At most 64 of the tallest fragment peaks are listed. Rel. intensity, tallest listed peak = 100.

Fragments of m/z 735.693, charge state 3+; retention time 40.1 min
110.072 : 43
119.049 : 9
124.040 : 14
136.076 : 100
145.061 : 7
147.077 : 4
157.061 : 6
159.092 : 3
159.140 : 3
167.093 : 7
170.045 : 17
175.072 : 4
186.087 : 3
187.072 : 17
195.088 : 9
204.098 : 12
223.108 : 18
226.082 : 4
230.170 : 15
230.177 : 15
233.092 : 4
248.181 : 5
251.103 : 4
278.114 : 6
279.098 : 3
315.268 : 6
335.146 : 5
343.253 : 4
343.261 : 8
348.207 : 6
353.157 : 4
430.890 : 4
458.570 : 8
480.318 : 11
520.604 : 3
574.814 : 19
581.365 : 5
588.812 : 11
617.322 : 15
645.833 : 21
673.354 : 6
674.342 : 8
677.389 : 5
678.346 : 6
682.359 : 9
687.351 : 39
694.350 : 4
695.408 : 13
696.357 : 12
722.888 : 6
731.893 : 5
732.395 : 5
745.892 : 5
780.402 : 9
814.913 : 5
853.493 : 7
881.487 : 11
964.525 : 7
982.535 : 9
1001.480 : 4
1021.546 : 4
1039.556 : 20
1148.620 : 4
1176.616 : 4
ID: [TMT6plex]-IHTNWTGHGGTVSSSSYNA 99%
Matched intensity: 73% | Bonds covered: 13 of 18 | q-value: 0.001 | Protein match: 6-phosphogluconate dehydrogenase, decarboxylating (PGD, P52209) | Residues: 465-483 | Neutral mass: 2204.057 Da | Cleavage: one end was not made by the enzyme | Residues whose order the peaks leave open: S13-Y17, N18-A19
Ions assigned: 110.072: imm H, 136.076: imm Y, 147.077: internal SS-CO, 157.061: internal SS-H2O, 159.092: imm W, 167.093: internal GH-CO, 175.072: internal SS, 186.087: y2-H2O, 187.072: y2-NH3, 195.088: internal GH, 204.098: y2, 223.108: internal SY-CO, 230.170: cleaved tag, 233.092: internal SY-H2O, 251.103: internal SY, 278.114: internal YN, 335.146: internal HTN-H2O, 343.253: b1, 348.207: b4 2+, 353.157: internal HTN, 480.318: b2, 581.365: b3, 588.812: b8 2+, 617.322: b9 2+, 645.833: b10 2+, 687.351: b11-H2O 2+, 695.408: b4, 696.357: b11 2+, 745.892: b12 2+, 780.402: b13-H2O 2+, 853.493: a5, 881.487: b5, 964.525: b6-H2O, 982.535: b6, 1001.480: b17 2+, 1021.546: b7-H2O, 1039.556: b7, 1148.620: a8, 1176.616: b8

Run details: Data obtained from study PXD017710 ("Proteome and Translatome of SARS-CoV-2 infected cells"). Sample: Homo sapiens. Conditions of this sample: run type: fraction series; material: cells; fraction: 8. Digested with trypsin. Acquisition details: instrument Q Exactive HF, fragmentation HCD.